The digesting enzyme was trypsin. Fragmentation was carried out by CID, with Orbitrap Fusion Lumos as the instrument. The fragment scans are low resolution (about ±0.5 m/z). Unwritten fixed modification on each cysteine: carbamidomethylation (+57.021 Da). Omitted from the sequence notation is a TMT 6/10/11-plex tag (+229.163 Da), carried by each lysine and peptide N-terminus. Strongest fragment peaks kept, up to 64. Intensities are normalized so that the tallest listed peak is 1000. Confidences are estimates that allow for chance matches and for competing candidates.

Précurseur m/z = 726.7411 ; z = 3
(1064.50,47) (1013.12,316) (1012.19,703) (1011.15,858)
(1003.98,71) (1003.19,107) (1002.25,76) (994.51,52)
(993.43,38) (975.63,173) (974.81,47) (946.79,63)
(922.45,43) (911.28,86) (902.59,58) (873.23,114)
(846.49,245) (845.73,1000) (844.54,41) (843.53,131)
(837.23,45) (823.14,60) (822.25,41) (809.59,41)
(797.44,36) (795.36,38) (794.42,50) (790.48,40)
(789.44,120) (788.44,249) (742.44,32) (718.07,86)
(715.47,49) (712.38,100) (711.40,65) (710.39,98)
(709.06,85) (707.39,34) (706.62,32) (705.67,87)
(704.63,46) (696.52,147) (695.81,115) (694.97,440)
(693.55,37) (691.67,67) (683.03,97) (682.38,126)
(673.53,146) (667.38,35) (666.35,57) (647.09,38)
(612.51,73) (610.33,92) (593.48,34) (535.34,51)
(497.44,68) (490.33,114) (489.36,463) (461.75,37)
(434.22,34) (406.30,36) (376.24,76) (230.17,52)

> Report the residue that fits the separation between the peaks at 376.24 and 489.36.
gap=113.12; residue=leucine or isoleucine (L/I); residue mass=113.08

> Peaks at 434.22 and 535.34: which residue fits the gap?
Spacing 101.12 -> threonine (T), residue mass 101.05.

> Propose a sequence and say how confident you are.
GFTMQQAAGLRPSDLK
ID confidence: 99%

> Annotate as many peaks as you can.
y1: 376.24
y2: 489.36
y5: 788.44
y9++: 593.48
y14++: 873.23
y15++: 946.79
b2: 434.22
b3: 535.34
b4: 666.35
b5: 794.42
b6: 922.45
b7: 993.43
b8: 1064.50
b14++: 845.73
y4-H2O: 673.53
b7-H2O: 975.63
a2: 406.30
y2 13C: 490.33
y5 13C: 789.44

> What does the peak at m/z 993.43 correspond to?
m/z 993.43, ion b7, the first 7 residues (GFTMQQA), charge 1+.

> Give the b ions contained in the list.
b2, b3, b4, b5, b6, b7, b8 and b14.

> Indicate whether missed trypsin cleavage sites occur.
It has none.

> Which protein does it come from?
Retinaldehyde-binding protein 1 (Rlbp1, Q9Z275), residues 206 to 221.